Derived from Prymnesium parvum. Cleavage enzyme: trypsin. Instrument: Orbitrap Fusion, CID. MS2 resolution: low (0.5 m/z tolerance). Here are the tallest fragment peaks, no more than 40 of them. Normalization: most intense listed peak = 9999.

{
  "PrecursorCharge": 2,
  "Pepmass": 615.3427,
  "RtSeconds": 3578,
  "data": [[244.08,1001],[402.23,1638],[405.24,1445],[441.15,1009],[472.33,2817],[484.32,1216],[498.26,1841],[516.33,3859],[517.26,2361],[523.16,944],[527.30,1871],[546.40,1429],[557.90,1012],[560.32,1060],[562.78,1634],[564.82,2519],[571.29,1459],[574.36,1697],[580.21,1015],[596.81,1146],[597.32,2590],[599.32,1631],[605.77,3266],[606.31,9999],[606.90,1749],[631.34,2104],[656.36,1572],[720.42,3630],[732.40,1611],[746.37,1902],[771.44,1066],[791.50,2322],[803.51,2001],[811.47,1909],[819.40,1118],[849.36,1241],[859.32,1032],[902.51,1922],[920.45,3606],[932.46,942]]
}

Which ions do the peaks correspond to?
402.23 (y8++) | 498.26 (b5) | 517.26 (y4) | 574.36 (y5) | 599.32 (b6) | 606.31 (p-H2O++) | 631.34 (y6) | 656.36 (b7) | 732.40 (y7) | 803.51 (y8) | 932.46 (y9)

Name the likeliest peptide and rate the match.
  ALLEATGGTQLR, 0.99

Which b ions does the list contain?
b5, b6 and b7.

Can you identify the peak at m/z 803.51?
What appears at m/z 803.51 is y8, namely the last 8 residues (ATGGTQLR), charge 1+.

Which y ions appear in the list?
y4, y5, y6, y7, y8 and y9.

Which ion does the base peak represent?
m/z 606.31 corresponds to p-H2O++, i.e. the whole peptide after loss of water.